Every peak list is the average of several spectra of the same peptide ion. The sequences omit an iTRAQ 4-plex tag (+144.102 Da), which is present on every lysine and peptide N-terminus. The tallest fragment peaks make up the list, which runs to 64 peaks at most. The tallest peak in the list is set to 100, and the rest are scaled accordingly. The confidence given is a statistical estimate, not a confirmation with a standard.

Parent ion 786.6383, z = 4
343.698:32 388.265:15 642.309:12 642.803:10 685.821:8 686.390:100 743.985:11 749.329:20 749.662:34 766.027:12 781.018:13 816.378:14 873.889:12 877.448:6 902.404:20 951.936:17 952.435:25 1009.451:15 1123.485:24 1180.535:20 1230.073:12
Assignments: y5++ at 343.698 | y2 at 388.265 | b9++ at 642.309 | b9++ isotope at 642.803 | b10++ at 685.821 | y5 at 686.390 | b12++ at 816.378 | b13++ at 873.889 | b14++ at 902.404 | b15++ at 951.936 | b15++ isotope at 952.435 | b16++ at 1009.451 | b18++ at 1123.485
Best candidate: M(ox)KPTDGSFDSFNDGVDNNLVPSNPK
Certainty: 90%
Monoisotopic mass: 3142.5243 Da | Backbone bonds with an ion: 10 of 24 | Stretches of unproven order: M1-D9, F11-N12, L19-V20, P21-N23, P24-K25

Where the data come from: The sample originates from Plasmodium falciparum. For these spectra the fragmentation method was HCD.